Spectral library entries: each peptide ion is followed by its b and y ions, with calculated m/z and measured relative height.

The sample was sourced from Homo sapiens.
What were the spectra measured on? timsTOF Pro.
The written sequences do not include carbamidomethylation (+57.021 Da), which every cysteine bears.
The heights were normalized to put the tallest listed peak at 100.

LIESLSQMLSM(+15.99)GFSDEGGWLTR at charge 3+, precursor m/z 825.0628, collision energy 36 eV
356.218 74.2 "b3"
575.330 60.8 "y4"
632.352 60.8 "y5"
643.366 39.2 "b6"
689.373 100.0 "y6"
902.465 51.7 "b8"
933.442 35.8 "y8"
959.427 87.5 "y17²⁺"
1015.549 82.5 "b9"
1020.474 55.8 "y9"
1224.564 73.3 "y11"

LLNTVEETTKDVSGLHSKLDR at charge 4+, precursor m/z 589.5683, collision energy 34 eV
378.212 94.0 "y6²⁺"
403.230 32.7 "y3"
442.266 34.0 "b4"
506.780 99.3 "y9²⁺"
531.325 6.7 "y4"
613.828 76.7 "y11²⁺"
618.357 75.3 "y5"
670.377 42.7 "b6"
672.356 88.7 "b12²⁺"
677.875 100.0 "y12²⁺"
755.416 52.7 "y6"
778.923 40.7 "y14²⁺"
868.500 48.0 "y7"
900.467 58.0 "b8"
907.966 49.3 "y16²⁺"
925.521 38.7 "y8"
957.500 13.3 "y17²⁺"
1012.553 17.3 "y9"
1111.622 15.3 "y10"
1354.744 66.0 "y12"

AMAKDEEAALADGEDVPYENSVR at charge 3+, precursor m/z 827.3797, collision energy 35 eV
423.687 80.8 "b8²⁺"
515.747 80.0 "b10²⁺"
604.305 36.9 "y5"
632.794 80.0 "y11²⁺"
767.368 33.1 "y6"
846.366 52.3 "b8"
864.421 100.0 "y7"
917.403 76.9 "b9"
1030.487 16.1 "b10"
1078.516 23.8 "y9"
1101.525 50.8 "b11"
1216.551 47.7 "b12"
1517.642 26.1 "b15"

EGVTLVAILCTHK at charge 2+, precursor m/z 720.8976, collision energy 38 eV
286.140 46.1 "b3"
387.187 44.8 "b4"
500.271 5.8 "b5"
599.340 100.0 "b6"
670.377 60.4 "b7"
783.461 47.4 "b8"
842.455 52.6 "y7"
941.524 62.4 "y8"
1056.576 56.5 "b10"
1155.655 25.3 "y10"

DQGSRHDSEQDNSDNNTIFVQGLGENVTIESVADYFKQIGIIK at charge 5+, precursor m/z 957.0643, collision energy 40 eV
301.114 70.3 "b3"
388.146 41.1 "b4"
628.250 100.0 "b11²⁺"
681.306 88.0 "b6"
741.422 55.7 "y13²⁺"
799.540 19.0 "y7"
862.485 86.1 "y15²⁺"
883.365 61.4 "b8"
900.344 57.0 "b16²⁺"
913.009 84.2 "y16²⁺"
946.608 41.1 "y8"
950.868 46.2 "b17²⁺"
962.543 24.7 "y17²⁺"
1007.410 64.6 "b18²⁺"
1012.408 29.7 "b9"
1019.565 27.2 "y18²⁺"
1080.944 49.4 "b19²⁺"
1109.672 13.9 "y9"
1112.597 58.8 "y20²⁺"
1130.479 53.8 "b20²⁺"
1197.649 48.7 "y22²⁺"
1223.019 62.0 "b22²⁺"
1224.699 31.0 "y10"
1261.679 48.1 "y23²⁺"
1295.736 43.0 "y11"
1308.071 34.8 "b24²⁺"
1311.213 26.0 "y24²⁺"

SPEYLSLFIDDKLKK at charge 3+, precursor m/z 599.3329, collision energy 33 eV
275.208 67.6 "y2"
388.292 71.2 "y3"
477.198 60.4 "b4"
503.800 72.9 "y8²⁺"
516.387 100.0 "y4"
590.282 80.2 "b5"
603.858 82.9 "y10²⁺"
631.414 41.4 "y5"
677.314 64.0 "b6"
741.932 91.9 "y12²⁺"
746.441 78.4 "y6"
790.398 48.7 "b7"
806.453 59.5 "y13²⁺"
859.525 69.4 "y7"
1006.593 9.0 "y8"
1119.677 45.9 "y9"
1206.709 30.6 "y10"

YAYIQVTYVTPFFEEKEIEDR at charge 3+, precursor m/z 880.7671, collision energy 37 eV
398.171 45.8 "b3"
511.255 51.1 "b4"
532.273 38.9 "y4"
639.314 59.5 "b5"
661.315 38.9 "y5"
719.846 70.2 "y11²⁺"
738.382 58.8 "b6"
770.370 56.5 "y12²⁺"
819.904 16.0 "y13²⁺"
839.430 28.2 "b7"
901.436 51.1 "y14²⁺"
951.960 65.6 "y15²⁺"
990.493 56.5 "b16²⁺"
1001.494 51.1 "y16²⁺"
1002.493 100.0 "b8"
1047.495 26.7 "y8"
1065.523 72.5 "y17²⁺"
1122.065 45.0 "y18²⁺"
1203.597 39.7 "y19²⁺"
1233.591 76.3 "b20²⁺"
1539.733 38.9 "y12"

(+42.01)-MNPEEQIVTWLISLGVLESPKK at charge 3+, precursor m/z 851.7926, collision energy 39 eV
288.101 98.9 "b2"
372.261 43.2 "y3"
514.197 56.8 "b4"
529.316 43.2 "y10²⁺"
588.335 46.6 "y5"
643.239 12.5 "b5"
701.419 98.9 "y6"
785.964 90.9 "y14²⁺"
857.509 85.2 "y8"
956.069 55.7 "y17²⁺"
970.593 67.0 "y9"
1057.625 100.0 "y10"
1133.638 64.8 "y20²⁺"
1170.709 51.1 "y11"

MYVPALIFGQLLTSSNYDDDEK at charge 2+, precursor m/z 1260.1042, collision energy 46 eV
394.180 100.0 "b3"
562.269 64.0 "b5"
675.353 37.5 "b6"
784.300 53.7 "y6"
788.438 58.1 "b7"
898.342 50.0 "y7"
935.506 40.4 "b8"
985.375 7.4 "y8"
1072.406 43.4 "y9"
1120.586 47.1 "b10"
1173.454 42.7 "y10"
1399.622 55.9 "y12"